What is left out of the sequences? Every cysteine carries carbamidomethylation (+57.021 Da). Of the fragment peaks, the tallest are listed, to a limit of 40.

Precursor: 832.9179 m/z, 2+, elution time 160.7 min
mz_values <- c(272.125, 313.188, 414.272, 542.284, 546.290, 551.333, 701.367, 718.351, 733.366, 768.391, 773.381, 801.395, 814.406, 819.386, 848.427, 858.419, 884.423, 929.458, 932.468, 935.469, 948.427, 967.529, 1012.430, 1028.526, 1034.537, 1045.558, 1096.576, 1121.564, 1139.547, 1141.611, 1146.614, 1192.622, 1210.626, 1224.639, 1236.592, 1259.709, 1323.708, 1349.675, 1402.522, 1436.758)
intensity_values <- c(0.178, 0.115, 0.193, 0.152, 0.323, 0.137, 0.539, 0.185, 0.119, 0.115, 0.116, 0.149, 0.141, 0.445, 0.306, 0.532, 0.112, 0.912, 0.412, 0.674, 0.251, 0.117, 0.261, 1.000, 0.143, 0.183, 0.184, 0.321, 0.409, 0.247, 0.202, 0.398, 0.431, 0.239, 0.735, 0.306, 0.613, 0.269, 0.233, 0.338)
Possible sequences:
- AGICAFLIGTDPQSSK	high, 90%
PTMs: only the fixed ones
Chemical formula: C72H117N19O24S
Calculated mass: 1663.8240 Da
Precursor mass error: -1.6 ppm
Intensity explained: 23%
Bond coverage: 5 of 15
Protein match: 5'-deoxynucleotidase (BN1205_093430, B6KA19)
Neutral mass: 1663.821 Da
Peak annotations: 546.29 -> y5; 733.37 -> b7; 819.39 -> y8; 932.47 -> y9; 1028.53 -> y10-NH3; 1045.56 -> y10; 1192.62 -> y11
Further peaks fit a co-eluting peptide: GDVLITNDGATILNEM[Oxidation]AVVHPVAK (3+), giving 272.13 -> b3; 414.27 -> y4; 551.33 -> y5; 1210.63 -> y11; 1323.71 -> y12

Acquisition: The study covers Homo sapiens and Toxoplasma gondii RH. Protease for the digest: trypsin. Spectra were acquired on Q Exactive HF.